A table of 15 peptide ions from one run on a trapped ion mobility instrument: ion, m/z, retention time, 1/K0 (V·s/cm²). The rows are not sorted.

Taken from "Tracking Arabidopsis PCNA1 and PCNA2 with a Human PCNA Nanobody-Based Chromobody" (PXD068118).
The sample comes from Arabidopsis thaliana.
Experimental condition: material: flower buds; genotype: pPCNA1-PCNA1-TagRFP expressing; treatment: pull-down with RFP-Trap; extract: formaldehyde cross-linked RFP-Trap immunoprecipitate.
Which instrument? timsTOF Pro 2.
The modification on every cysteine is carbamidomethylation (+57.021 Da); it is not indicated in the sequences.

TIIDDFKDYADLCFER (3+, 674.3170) RT 70.7 min; 1/K0 = 0.905
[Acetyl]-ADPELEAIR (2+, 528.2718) RT 40.8 min; 1/K0 = 0.855
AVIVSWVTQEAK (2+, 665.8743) RT 52.5 min; 1/K0 = 0.960
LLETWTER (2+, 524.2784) RT 33.7 min; 1/K0 = 0.845
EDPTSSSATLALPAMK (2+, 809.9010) RT 47.2 min; 1/K0 = 1.008
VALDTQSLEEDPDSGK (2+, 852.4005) RT 30.3 min; 1/K0 = 1.052
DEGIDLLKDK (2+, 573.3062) RT 33.6 min; 1/K0 = 0.901
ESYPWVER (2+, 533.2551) RT 31.9 min; 1/K0 = 0.826
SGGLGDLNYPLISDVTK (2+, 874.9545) RT 67.1 min; 1/K0 = 1.091
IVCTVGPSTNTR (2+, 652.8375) RT 16.2 min; 1/K0 = 0.924
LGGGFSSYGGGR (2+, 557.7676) RT 20.9 min; 1/K0 = 0.858
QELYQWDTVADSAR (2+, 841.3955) RT 44.5 min; 1/K0 = 1.044
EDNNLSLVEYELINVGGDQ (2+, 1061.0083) RT 74.3 min; 1/K0 = 1.181
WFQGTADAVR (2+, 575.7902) RT 29.8 min; 1/K0 = 0.865
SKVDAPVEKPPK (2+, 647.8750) RT 12.2 min; 1/K0 = 0.949